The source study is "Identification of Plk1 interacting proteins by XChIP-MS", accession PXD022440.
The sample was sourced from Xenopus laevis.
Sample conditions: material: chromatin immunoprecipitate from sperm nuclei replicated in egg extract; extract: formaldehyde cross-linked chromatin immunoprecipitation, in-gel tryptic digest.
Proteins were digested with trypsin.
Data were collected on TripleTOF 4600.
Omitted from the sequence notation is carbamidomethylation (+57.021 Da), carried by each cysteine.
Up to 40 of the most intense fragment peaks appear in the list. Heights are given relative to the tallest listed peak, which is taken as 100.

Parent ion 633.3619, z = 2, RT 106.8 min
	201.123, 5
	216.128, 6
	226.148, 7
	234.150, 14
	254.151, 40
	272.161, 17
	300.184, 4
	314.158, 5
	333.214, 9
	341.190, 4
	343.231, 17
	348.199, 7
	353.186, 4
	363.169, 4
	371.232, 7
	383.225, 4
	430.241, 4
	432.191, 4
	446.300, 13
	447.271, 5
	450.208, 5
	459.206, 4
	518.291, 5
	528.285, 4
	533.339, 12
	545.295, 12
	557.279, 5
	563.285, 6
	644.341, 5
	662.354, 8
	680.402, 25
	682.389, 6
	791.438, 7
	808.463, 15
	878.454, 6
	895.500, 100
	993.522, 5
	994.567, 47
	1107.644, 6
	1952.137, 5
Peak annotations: 234.150 y(2), 333.214 y(3), 446.300 y(4), 533.339 y(5), 680.402 y(6), 808.463 y(7), 895.500 y(8), 994.567 y(9), 1107.644 y(10), 272.161 b(3), 371.232 b(4), 791.438 y(7)-NH3, 878.454 y(8)-NH3, 254.151 b(3)-H2O, 201.123 int. SL, 363.169 int. SQF
ID: ASLVSQFSLVSK [near certain]
Modifications: none; Formula: C57H96N14O18; Monoisotopic mass: 1264.7027 Da; Error: +5.2 ppm; Intensity explained: 70%; Backbone bonds with an ion: 9 of 11; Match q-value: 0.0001; Residues whose order the peaks leave open: A1-S2, S11-K12